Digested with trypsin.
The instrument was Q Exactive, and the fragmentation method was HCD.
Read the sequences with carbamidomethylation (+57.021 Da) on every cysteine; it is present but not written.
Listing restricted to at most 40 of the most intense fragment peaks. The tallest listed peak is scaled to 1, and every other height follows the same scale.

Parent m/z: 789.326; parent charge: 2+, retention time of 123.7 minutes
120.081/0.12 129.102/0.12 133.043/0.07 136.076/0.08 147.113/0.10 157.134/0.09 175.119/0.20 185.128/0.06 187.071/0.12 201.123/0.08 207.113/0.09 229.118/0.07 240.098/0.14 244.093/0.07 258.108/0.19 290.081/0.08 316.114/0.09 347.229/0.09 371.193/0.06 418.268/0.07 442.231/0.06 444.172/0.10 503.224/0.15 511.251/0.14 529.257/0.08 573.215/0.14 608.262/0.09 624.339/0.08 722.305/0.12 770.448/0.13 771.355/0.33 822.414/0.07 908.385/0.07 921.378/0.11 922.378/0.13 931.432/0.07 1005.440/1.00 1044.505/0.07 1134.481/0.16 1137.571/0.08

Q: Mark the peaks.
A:
133.043,imm C(cam)
175.119,y1
187.071,b2
240.098,internal EQ-H2O
258.108,internal EQ
316.114,b3
444.172,b4
503.224,y7(2+)
573.215,b5
608.262,y4
722.305,y5
908.385,y6
1005.440,y7
1134.481,y8

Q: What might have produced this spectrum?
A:
#1 ADEQEPWNCCIR (confident, 99%)

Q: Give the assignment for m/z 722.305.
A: At m/z 722.305: y5, corresponding to the last 5 residues (NCCIR), charge 1+.

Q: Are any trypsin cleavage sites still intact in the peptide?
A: It has none.

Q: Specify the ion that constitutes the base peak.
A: For m/z 1005.440, the assignment is y7: the last 7 residues (PWNCCIR), charge 1+.